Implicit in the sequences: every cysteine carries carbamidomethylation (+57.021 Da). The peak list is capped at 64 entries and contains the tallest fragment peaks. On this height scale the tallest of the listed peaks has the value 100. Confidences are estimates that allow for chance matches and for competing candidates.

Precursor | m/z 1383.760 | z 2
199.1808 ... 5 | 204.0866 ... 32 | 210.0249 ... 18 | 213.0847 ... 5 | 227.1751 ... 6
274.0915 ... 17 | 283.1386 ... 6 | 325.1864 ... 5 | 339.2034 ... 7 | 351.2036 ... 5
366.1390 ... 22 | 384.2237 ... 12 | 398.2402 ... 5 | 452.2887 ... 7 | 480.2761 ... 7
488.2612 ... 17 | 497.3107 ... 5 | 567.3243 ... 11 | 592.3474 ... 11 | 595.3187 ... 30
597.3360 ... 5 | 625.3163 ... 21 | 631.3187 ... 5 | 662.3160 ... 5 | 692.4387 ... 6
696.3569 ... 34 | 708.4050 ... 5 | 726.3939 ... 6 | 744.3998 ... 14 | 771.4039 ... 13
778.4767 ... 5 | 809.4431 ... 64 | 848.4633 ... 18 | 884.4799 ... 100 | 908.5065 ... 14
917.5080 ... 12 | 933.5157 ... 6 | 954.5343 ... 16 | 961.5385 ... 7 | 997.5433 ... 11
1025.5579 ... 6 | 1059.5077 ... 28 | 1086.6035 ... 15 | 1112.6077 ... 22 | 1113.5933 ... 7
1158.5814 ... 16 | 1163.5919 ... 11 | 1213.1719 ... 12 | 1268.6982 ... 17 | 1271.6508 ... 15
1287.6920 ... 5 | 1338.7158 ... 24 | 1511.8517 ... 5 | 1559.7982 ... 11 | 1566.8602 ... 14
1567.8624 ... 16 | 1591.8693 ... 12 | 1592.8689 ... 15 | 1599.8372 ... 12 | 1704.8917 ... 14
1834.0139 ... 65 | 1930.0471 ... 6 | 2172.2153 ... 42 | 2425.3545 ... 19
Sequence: GGAGVPGVPGAIPGIGGIAGVGTPAAAAAAAAAAK
Estimated confidence: possible, 60%
Ion assignments: 954.5343 -> y12, 1112.6077 -> y14, 1268.6982 -> y16, 1566.8602 -> y20, 1834.0139 -> y23, 917.5080 -> y23^2, 2172.2153 -> y27, 1086.6035 -> y27^2, 2425.3545 -> y30, 1213.1719 -> y30^2, 595.3187 -> b8, 933.5157 -> b12, 908.5065 -> y23-18^2, 567.3243 -> a8, 325.1864 -> int AGVP, 339.2034 -> int PGAI, 351.2036 -> int PGVP, 1567.8624 -> y20 M+1

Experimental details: Origin (species): Homo sapiens. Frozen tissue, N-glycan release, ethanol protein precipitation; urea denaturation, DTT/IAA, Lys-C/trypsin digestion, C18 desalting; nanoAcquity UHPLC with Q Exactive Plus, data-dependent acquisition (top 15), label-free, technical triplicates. Sample details: material: lung tissue; clinical group: adjacent non-malignant lung tissue; method: nanoLC-MS/MS, Q Exactive Plus, data-dependent, label-free. The peptide ions were fragmented by HCD.